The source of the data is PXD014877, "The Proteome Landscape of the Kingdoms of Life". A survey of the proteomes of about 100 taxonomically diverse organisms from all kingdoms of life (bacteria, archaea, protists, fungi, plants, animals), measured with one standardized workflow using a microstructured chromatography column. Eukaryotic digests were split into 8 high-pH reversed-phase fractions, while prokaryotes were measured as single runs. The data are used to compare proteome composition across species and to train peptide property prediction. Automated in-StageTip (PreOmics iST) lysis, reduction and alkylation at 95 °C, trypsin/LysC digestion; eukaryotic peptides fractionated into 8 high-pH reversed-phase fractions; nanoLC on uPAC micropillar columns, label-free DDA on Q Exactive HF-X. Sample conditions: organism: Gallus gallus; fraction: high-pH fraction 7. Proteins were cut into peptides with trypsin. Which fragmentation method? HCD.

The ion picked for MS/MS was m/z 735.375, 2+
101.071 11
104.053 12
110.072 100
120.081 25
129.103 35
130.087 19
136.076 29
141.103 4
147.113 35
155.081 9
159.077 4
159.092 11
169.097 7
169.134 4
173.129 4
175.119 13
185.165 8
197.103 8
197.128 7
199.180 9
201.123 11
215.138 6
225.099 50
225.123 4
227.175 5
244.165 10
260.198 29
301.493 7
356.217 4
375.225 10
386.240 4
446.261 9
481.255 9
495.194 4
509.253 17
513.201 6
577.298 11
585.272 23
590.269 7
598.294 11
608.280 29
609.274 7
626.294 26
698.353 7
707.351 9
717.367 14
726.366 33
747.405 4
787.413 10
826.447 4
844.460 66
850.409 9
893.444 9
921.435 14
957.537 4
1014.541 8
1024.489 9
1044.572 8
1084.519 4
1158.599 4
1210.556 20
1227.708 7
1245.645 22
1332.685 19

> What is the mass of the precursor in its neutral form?
1468.735 Da, obtained as 2 × (m/z − 1.00728).

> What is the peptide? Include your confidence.
* HSSNSLPGLMADLK (0.99)

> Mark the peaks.
y1 +K (147.11); y2 +L (260.20); y3 +D (375.23); y4 +A (446.26); y5 +M (577.30); y7 +GL (747.41); y8 +P (844.46); y9 +L (957.54); y10 +S (1044.57); y11 +N (1158.60); y12 +S (1245.65); y13 +S (1332.69); b2 +HS (225.10); b5 +SNS (513.20); b6 +L (626.29); b9 +PGL (893.44); b10 +M (1024.49); b12 +AD (1210.56); y1-H2O (129.10); y1-NH3 (130.09); y8-H2O (826.45); b5-H2O (495.19); b6-H2O (608.28); b6-NH3 (609.27); a2 (197.10); a6 (598.29); prec-H2O++ (726.37); internal PG (155.08); internal SL-CO (173.13); internal SL (201.12); internal PGLMAD (585.27); M immonium (104.05); H immonium (110.07)

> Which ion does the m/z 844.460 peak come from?
The peak at m/z 844.460 belongs to y8, i.e. the last 8 residues (PGLMADLK), charge 1+.

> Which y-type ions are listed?
y1, y2, y3, y4, y5, y7, y8, y9, y10, y11, y12 and y13.

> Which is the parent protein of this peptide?
Vacuolar protein sorting-associated protein 45 (VPS45, A0A8V1AGN0, Gallus gallus), residues 398 to 411 (other genes whose proteins hold it: 1).